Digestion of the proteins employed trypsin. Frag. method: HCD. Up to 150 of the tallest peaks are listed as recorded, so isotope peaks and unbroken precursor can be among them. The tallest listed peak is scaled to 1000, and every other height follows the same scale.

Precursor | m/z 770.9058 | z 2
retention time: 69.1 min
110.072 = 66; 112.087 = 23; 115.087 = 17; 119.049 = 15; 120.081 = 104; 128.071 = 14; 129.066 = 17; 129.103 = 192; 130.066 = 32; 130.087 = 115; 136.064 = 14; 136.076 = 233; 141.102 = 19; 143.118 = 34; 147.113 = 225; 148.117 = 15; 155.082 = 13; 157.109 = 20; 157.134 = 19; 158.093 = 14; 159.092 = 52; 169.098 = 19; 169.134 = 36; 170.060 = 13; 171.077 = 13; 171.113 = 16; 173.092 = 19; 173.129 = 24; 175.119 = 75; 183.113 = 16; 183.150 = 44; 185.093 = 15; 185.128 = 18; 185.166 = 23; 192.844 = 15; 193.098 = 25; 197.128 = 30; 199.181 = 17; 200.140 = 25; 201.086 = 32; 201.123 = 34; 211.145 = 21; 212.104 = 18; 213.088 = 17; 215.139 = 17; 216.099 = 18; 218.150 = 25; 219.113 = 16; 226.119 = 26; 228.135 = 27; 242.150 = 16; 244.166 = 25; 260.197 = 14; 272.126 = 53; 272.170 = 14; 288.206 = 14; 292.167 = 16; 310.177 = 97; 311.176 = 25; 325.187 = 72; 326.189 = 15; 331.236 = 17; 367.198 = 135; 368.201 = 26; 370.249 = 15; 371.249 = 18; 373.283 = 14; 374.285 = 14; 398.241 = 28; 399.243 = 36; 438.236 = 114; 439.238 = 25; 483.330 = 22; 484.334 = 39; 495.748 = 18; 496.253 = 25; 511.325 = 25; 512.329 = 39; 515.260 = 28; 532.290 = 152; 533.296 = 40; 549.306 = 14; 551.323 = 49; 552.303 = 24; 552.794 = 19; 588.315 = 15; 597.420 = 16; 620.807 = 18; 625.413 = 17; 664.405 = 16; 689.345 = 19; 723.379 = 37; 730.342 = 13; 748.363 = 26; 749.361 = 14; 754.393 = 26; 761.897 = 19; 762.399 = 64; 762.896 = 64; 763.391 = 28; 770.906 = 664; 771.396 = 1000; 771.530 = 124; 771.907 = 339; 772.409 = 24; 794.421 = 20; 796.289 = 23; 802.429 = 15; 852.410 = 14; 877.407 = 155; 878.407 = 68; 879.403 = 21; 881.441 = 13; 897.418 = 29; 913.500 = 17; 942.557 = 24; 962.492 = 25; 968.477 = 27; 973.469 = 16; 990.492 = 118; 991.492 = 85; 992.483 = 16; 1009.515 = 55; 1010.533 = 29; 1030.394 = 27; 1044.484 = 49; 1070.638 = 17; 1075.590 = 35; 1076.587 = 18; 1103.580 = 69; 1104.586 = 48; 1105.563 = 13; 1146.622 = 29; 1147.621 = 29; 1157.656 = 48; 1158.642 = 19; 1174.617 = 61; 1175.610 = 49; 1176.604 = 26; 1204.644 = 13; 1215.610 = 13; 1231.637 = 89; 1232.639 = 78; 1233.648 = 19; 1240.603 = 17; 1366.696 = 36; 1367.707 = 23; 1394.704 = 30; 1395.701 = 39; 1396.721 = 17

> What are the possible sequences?
1. RIFDSEEILAGYK	0.99

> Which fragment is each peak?
- y1, 147.113
- y2, 310.177
- y3, 367.198
- y4, 438.236
- y5, 551.323
- y6, 664.405
- y9, 1009.515
- b4, 532.290
- b6, 748.363
- b7, 877.407
- b8, 990.492
- b8²⁺, 495.748
- b9, 1103.580
- b10, 1174.617
- b11, 1231.637
- b12, 1394.704
- y1-H2O, 129.103
- y1-NH3, 130.087
- y2-H2O, 292.167
- y12-H2O, 1366.696
- b4-NH3, 515.260
- b8-NH3, 973.469
- b12-NH3²⁺, 689.345
- a8, 962.492
- a10, 1146.622
- precursor-H2O²⁺, 761.897
- precursor-NH3²⁺, 762.399
- precursor²⁺, 770.906
- AG internal, 129.066
- LA-CO internal, 157.134
- LA internal, 185.128
- LAG internal, 242.150
- immonium R-NH3, 112.087
- immonium F, 120.081
- immonium Y, 136.076
- y1 iso1, 148.117
- y3 iso1, 368.201
- y4 iso1, 439.238
- b4 iso1, 533.296
- b6 iso1, 749.361
- precursor-NH3²⁺ iso1, 762.896
- precursor-NH3²⁺ iso2, 763.391
- b7 iso1, 878.407
- b7 iso2, 879.403
- b8 iso1, 991.492
- b9 iso1, 1104.586
- a10 iso1, 1147.621
- b10 iso1, 1175.610
- b10 iso2, 1176.604
- b11 iso1, 1232.639
- b11 iso2, 1233.648
- y12-H2O iso1, 1367.707
- b12 iso1, 1395.701

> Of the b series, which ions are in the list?
b4, b6, b7, b8, b9, b10, b11 and b12.

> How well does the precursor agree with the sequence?
Theoretical m/z 770.9039; mass error +2.4 ppm.